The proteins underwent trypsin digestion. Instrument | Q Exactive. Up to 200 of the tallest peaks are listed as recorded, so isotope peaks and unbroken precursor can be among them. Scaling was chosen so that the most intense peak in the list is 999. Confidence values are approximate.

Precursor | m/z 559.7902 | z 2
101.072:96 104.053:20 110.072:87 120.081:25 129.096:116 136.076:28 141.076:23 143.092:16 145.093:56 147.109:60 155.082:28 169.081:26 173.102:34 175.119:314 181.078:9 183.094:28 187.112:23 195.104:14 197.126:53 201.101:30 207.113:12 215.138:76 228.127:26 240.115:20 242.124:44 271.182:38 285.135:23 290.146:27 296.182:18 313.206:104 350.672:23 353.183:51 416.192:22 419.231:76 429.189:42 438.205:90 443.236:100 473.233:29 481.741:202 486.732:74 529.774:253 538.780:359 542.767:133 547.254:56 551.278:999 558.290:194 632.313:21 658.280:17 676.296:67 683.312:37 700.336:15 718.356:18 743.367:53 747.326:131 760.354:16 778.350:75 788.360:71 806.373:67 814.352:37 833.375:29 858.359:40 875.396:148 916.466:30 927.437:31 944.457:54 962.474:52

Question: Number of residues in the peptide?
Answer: Number of residues: 8.

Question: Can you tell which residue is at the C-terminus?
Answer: R, arginine.

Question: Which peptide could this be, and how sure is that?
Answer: RREEEMLR (90%)

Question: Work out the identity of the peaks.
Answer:
| m/z | ion |
|---|---|
| 175.119 | y1+ +R |
| 806.373 | y6+ |
| 962.474 | y7+ +R |
| 481.741 | y7++ |
| 313.206 | b2+ +RR |
| 700.336 | b5+ +EEE |
| 350.672 | b5++ |
| 416.192 | b6++ +M |
| 944.457 | b7+ +L |
| 788.360 | y6-H2O+ |
| 473.233 | y7-NH3++ |
| 296.182 | b2-NH3+ |
| 683.312 | b5-NH3+ |
| 814.352 | b6-NH3+ |
| 927.437 | b7-NH3+ |
| 916.466 | a7+ |
| 551.278 | precursor-NH3++ |
| 104.053 | M immonium |

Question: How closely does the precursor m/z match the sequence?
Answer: theoretical_mz=559.7904; error=-0.3 ppm.